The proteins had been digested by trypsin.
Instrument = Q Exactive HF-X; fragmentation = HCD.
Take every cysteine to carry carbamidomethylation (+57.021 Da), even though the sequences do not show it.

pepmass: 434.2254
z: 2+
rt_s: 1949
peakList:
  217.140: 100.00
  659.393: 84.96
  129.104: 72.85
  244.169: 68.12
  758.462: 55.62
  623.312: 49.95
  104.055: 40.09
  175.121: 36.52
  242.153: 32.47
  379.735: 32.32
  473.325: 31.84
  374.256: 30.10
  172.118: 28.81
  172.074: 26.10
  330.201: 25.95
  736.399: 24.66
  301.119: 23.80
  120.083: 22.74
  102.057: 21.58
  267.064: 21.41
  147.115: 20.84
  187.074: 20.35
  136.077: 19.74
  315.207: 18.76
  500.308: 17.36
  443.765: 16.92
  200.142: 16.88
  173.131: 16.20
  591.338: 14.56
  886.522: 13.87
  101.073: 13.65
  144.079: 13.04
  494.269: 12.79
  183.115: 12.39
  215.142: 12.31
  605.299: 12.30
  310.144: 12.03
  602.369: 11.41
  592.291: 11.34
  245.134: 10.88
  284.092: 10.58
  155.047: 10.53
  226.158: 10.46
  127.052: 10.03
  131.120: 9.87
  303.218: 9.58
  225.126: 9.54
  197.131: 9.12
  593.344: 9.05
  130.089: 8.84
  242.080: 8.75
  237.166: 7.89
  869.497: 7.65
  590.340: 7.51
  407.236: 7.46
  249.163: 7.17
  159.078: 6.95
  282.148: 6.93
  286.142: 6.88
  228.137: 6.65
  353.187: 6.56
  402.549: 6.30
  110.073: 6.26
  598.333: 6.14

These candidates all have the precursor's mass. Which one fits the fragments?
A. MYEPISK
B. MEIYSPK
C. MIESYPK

MIESYPK, listed as C. b and y ions that find a matching peak: 2 for A, 4 for B and 7 for C.

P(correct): 0.99
What each peak is:
147.12 → y1
244.17 → y2
407.24 → y3
494.27 → y4
623.31 → y5
736.40 → y6
245.13 → b2
129.10 → y1-H2O
130.09 → y1-NH3
226.16 → y2-H2O
605.30 → y5-H2O
217.14 → a2
102.06 → imm E
104.06 → imm M
136.08 → imm Y
Probably co-isolated: NGEIQVGEVAKR, charge 3, m/z 433.91; its peaks: b2 172.07, y1 175.12, b3 301.12, y2 303.22, y3 374.26, y4 473.33, y5 602.37, y6 659.39, y7 758.46, y8 886.52